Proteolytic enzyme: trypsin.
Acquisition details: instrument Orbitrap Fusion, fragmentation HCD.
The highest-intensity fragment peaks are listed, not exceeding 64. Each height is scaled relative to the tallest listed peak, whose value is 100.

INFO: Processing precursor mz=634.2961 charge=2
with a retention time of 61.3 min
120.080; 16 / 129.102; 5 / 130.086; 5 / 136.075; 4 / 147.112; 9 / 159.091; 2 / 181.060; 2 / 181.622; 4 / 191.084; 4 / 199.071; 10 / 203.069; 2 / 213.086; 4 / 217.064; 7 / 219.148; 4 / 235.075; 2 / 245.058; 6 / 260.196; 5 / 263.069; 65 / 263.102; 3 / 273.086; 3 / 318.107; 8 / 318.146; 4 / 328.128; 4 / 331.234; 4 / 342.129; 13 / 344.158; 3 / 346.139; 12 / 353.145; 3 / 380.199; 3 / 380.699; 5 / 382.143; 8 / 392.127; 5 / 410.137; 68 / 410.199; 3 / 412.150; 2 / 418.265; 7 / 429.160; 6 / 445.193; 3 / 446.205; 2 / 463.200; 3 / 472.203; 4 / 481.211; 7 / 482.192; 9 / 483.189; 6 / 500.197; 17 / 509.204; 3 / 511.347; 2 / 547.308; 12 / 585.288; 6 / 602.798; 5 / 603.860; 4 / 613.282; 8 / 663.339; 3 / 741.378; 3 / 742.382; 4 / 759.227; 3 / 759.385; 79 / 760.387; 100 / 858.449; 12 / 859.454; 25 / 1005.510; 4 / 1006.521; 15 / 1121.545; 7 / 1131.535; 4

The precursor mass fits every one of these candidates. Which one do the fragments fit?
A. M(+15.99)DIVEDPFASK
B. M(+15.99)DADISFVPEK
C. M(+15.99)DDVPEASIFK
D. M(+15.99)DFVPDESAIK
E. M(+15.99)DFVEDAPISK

Best fit: D

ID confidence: firm
Fragment ions: {"120.080": "Imm-F", "129.102": "y1-H2O", "130.086": "y1-NH3", "147.112": "y1", "199.071": "b2-CH4SO", "213.086": "int(PD)", "235.075": "a2", "245.058": "b2-H2O", "260.196": "y2", "263.069": "b2", "263.102": "int(DF)", "331.234": "y3", "342.129": "int(PDE)", "346.139": "b3-CH4SO", "380.199": "y7++", "382.143": "a3", "392.127": "b3-H2O", "410.137": "b3", "418.265": "y4", "429.160": "int(PDES)", "481.211": "a4", "500.197": "int(PDESA)", "509.204": "b4", "547.308": "y5", "613.282": "int(PDESAI)", "741.378": "y7-H2O", "759.385": "y7", "858.449": "y8", "1005.510": "y9"}